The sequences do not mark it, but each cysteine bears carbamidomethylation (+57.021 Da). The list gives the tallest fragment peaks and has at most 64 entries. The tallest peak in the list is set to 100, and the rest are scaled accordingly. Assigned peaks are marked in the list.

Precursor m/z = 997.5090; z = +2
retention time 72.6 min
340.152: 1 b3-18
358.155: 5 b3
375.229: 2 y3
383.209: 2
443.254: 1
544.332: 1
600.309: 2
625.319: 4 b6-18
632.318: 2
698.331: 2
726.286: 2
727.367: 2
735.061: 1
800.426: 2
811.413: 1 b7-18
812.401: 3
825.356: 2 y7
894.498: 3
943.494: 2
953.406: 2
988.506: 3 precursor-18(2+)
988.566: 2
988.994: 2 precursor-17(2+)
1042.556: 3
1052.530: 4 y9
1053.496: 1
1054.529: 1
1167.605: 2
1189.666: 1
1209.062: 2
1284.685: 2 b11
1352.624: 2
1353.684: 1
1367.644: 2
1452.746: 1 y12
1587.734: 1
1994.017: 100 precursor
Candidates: {"EVEIATWLVKDGDYVEK": "highly likely"}
Mods: none | Theoretical neutral mass: 1993.0044 Da | Precursor error: -0.5 ppm | Neutral mass: 1993.003 Da

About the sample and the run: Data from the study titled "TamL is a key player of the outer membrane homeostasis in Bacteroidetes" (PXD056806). Sample species: Flavobacterium johnsoniae. Conditions of this sample: medium: CYE medium. Digestion protease: trypsin. The peptides were measured on timsTOF Pro.